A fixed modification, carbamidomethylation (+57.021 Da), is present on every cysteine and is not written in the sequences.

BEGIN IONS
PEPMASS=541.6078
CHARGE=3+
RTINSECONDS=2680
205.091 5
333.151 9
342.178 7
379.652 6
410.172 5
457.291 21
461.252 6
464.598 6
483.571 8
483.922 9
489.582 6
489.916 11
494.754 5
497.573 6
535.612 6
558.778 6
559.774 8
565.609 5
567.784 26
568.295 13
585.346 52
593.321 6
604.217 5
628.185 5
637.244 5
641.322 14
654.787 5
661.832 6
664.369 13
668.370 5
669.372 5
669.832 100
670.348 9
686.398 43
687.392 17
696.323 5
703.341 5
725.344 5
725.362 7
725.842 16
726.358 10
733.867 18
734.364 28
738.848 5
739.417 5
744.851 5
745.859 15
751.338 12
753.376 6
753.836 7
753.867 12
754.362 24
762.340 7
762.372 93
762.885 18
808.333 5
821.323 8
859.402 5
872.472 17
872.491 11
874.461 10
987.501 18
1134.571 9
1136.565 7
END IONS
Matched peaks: 457.291 y_4, 585.346 y_5, 686.398 y_6, 872.472 y_7, 987.501 y_8, 1134.571 y_9, 567.784 y_9²⁺, 641.322 y_10²⁺, 669.832 y_11²⁺, 733.867 y_12²⁺, 762.372 y_13²⁺, 342.178 b_4, 751.338 b_7, 738.848 b_13²⁺, 669.372 y_6-NH3, 558.778 y_9-H2O²⁺, 725.344 y_12-NH3²⁺, 753.376 y_13-H2O²⁺, 753.867 y_13-NH3²⁺, 535.612 prec-H2O³⁺, 410.172 FFD internal, 734.364 y_12²⁺+i
Putative peptide: VGQGFFDWTQGRPK
Reliability: 99%
Not ruled out: none in contention
Modified residues: none
Chemical formula: C75H107N21O20
Theoretical neutral mass: 1621.8001 Da
Error: +0.9 ppm
Organism: Candidatus Lokiarchaeum
Neutral mass: 1621.802 Da
Residues the ladder does not order: G11-P13

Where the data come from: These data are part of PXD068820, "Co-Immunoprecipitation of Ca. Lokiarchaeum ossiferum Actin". In terms of species, the sample is from Candidatus Lokiarchaeum ossiferum. Sample details: material: formaldehyde-crosslinked cell lysate; treatment: IgG beads (control); extract: immunoprecipitation, on-bead digest. Enzyme: trypsin. Spectrometer: timsTOF HT.